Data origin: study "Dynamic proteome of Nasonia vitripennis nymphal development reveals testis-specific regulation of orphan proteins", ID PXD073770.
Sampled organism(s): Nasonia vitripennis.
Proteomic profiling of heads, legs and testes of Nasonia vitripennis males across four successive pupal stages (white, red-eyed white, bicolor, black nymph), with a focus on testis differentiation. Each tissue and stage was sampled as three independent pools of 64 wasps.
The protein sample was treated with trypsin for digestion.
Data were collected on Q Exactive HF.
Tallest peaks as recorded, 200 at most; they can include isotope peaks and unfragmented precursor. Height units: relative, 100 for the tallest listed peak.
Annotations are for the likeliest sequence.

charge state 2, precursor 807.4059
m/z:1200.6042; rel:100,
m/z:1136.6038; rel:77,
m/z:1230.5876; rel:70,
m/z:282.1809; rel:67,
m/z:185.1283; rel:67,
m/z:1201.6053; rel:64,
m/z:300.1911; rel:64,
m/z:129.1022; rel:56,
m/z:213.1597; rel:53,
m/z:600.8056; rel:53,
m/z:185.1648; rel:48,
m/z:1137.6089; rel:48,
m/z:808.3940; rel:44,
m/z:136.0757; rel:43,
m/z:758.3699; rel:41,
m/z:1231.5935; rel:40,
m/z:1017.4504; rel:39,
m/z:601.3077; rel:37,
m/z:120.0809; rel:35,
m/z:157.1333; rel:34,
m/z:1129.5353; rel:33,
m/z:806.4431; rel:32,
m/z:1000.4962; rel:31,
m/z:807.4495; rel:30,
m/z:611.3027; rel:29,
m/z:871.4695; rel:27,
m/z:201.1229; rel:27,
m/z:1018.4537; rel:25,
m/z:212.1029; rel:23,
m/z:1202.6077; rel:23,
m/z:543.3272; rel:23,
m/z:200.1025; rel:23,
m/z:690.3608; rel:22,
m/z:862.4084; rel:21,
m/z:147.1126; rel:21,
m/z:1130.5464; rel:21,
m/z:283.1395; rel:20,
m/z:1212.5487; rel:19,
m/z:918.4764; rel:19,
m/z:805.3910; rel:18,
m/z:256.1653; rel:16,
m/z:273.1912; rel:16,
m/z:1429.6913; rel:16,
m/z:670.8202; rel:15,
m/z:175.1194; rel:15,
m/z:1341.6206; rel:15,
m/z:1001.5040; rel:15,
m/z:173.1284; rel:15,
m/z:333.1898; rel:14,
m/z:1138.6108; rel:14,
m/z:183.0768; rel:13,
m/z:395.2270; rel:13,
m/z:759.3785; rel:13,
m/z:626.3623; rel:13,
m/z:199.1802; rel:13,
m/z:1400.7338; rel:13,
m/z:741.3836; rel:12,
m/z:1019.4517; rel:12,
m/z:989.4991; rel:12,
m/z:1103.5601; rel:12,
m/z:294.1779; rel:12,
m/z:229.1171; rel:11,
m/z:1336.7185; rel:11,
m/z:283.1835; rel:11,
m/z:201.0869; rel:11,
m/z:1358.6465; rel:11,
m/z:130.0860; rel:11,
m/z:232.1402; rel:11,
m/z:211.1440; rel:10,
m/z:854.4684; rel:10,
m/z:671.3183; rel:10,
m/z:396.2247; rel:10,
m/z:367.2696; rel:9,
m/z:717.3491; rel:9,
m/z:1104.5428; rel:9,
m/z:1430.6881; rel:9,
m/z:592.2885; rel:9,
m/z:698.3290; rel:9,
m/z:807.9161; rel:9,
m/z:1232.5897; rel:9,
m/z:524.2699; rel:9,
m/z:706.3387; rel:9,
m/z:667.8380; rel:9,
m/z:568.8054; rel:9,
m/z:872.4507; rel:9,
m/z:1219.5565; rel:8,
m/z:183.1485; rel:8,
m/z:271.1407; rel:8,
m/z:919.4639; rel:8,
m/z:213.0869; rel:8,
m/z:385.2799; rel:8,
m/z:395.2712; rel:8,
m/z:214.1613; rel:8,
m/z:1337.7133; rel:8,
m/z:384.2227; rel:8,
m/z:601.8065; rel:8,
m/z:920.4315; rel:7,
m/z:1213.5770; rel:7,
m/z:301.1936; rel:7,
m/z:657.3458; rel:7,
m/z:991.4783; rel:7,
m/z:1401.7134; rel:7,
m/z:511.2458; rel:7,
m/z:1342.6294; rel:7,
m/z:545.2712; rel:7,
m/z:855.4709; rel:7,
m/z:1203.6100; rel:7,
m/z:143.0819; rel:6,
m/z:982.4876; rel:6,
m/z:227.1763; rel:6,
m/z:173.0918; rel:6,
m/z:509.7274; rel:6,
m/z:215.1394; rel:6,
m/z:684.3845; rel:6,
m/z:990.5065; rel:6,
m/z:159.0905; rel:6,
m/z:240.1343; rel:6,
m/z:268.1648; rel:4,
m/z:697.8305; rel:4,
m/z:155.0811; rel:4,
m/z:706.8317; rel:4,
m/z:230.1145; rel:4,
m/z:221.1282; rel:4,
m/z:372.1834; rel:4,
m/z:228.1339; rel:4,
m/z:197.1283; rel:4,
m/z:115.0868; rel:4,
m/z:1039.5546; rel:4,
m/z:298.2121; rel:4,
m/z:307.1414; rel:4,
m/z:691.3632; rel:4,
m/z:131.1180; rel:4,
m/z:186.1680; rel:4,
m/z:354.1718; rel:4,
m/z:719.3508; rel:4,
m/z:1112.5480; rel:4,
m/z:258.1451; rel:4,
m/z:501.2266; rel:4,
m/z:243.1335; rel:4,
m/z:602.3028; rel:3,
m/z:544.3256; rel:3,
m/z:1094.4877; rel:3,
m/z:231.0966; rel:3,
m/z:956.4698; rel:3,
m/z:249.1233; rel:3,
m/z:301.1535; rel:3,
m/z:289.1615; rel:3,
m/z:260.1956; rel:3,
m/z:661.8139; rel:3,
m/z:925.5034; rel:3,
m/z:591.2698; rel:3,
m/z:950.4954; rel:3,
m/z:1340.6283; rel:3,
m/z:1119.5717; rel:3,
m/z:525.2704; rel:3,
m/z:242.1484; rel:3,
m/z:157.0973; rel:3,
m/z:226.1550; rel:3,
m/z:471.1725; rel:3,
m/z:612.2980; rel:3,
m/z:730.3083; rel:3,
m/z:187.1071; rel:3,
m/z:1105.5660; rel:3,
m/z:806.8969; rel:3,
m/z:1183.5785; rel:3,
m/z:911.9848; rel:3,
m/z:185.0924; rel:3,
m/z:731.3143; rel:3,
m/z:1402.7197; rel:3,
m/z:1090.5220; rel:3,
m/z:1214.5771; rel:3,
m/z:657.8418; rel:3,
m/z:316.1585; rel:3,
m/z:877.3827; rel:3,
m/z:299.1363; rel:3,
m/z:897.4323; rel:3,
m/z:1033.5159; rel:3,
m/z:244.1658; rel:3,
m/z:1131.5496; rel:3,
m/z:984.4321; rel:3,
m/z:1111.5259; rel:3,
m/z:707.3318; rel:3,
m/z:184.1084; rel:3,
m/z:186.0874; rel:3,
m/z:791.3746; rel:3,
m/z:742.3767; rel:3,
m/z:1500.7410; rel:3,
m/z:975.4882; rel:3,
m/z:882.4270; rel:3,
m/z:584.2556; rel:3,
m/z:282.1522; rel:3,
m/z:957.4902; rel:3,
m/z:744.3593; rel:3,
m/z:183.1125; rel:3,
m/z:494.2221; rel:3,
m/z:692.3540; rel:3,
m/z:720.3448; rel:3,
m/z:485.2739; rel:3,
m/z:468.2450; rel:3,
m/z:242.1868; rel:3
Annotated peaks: y1 +K 147.11 | y2 +F 294.18 | y3 +T 395.23 | y4 +E 524.27 | y5 +S 611.30 | y6 +F 758.37 | y8 +EL 1000.50 | y9 +E 1129.54 | y10 +T 1230.59 | y11 +Q 1358.65 | y12 +A 1429.69 | b2 +LA 185.13 | b3 +A 256.17 | b4 +Q 384.22 | b5 +T 485.27 | y1-18 129.10 | y1-17 130.09 | y8-18 982.49 | y9-18 1111.53 | y11-18 1340.63 | y11-17 1341.62 | y11-18^2+ 670.82 | y12-18^2+ 706.34 | y12-17^2+ 706.83 | b5-17 468.25 | a2 157.13 | AAQ internal 271.14 | F immonium 120.08 | y4 isotope 525.27 | y11-18^2+ isotope 671.32 | y12-17^2+ isotope 707.33 | y6 isotope 759.38 | y8 isotope 1001.50 | y9 isotope 1130.55 | y9 2nd isotope 1131.55 | y10 isotope 1231.59 | y10 2nd isotope 1232.59 | y11-17 isotope 1342.63 | y12 isotope 1430.69
Match: LAAQTEELFSETFK
Confidence in the match: very high
Mods: none; Elemental formula: C73H112N16O25; Mass error: -0.7 ppm; Explained intensity: 28%; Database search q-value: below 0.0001; Precursor neutral mass: 1612.797 Da
Likely interfering peptide: LVSLPNALDM(ox)PLTGR (2+), giving y1 175.12 | b2 213.16 | y2 232.14 | b3 300.19 | y3 333.19 | y5 543.33 | y6 690.36 | y7 805.39 | y11 1200.60